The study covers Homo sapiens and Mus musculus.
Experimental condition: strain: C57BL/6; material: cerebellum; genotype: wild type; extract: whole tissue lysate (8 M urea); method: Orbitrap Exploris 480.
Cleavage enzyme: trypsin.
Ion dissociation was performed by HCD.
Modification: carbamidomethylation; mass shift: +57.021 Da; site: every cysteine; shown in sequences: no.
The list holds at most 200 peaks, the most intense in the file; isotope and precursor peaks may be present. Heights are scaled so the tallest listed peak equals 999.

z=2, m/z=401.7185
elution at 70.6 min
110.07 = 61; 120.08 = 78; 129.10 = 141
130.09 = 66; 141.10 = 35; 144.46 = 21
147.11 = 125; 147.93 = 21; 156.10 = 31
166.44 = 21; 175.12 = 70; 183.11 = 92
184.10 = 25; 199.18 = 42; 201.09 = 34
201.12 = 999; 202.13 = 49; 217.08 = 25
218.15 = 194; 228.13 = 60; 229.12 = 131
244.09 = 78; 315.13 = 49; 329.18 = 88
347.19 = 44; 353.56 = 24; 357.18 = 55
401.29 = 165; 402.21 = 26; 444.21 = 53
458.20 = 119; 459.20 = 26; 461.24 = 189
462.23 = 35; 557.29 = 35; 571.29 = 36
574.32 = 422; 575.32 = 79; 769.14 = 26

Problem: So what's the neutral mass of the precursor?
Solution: Take the m/z, subtract 1.00728, multiply what remains by 2, and you get 801.422 Da.

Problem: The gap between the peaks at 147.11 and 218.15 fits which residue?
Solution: A residue mass of 71.04, that of alanine (A), matches the observed gap of 71.04.

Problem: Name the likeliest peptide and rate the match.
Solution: DLLNEAK [secure]

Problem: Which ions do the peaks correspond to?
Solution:
201.12,a2+
574.32,y5+
218.15,y2+
461.24,y4+
129.10,y1-H2O+
229.12,b2+
147.11,y1+
329.18,y3-H2O+
575.32,y5+ M+1
244.09,internal NE
130.09,y1-NH3+
228.13,internal LN
357.18,internal LNE
444.21,y4-NH3+
315.13,internal NEA
202.13,a2+ M+1
347.19,y3+
462.23,y4+ M+1
557.29,y5-NH3+
201.09,internal EA

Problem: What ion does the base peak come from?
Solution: The peak at m/z 201.12 is the ion a2+, which here means the first 2 residues (DL), charge 1+, minus CO.

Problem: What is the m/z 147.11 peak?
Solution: You are looking at y1+ at m/z 147.11, which corresponds to the last residue (K), charge 1+.